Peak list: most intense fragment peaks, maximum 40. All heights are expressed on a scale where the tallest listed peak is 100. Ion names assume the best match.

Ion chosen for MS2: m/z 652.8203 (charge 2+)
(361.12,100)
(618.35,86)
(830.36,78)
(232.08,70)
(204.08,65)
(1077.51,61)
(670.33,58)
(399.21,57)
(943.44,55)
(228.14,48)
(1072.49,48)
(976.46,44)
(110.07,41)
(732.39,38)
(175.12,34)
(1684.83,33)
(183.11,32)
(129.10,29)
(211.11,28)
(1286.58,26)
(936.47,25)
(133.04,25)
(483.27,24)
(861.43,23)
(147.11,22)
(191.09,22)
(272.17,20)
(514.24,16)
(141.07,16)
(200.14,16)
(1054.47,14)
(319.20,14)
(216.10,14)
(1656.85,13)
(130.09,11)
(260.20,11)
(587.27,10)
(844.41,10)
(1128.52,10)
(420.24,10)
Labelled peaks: 147.11 (y1 +K) | 319.20 (y3 +TA) | 420.24 (y4 +T) | 618.35 (y6 +PT) | 732.39 (y7 +N) | 861.43 (y8 +E) | 976.46 (y9 +D) | 1077.51 (y10 +T) | 228.14 (b2 +LN) | 129.10 (y1-H2O) | 130.09 (y1-NH3) | 844.41 (y8-NH3) | 587.27 (y11-H2O++) | 211.11 (b2-NH3) | 200.14 (a2)
Proposed peptides:
1. LNTDENPTTTAK	99%
PTMs: none; Molecular formula: C53H89N15O23; Bonds covered: 8 of 11; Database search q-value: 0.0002; From protein: Thioredoxin (trxA2, A0ABY3Z3H4); Residues: 58-69; Measured neutral mass: 1303.626 Da; Residues whose order the peaks leave open: L1-N2, P7-T8, T10-A11

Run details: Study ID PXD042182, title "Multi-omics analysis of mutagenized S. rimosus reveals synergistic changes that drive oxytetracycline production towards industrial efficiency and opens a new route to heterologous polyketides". Sampled organism(s): Streptomyces rimosus subsp. rimosus. Recorded for this sample: material: cells. Digest: trypsin. Instrument for these spectra: Q Exactive HF. Charge deconvolution was applied to those fragments whose charge was readable.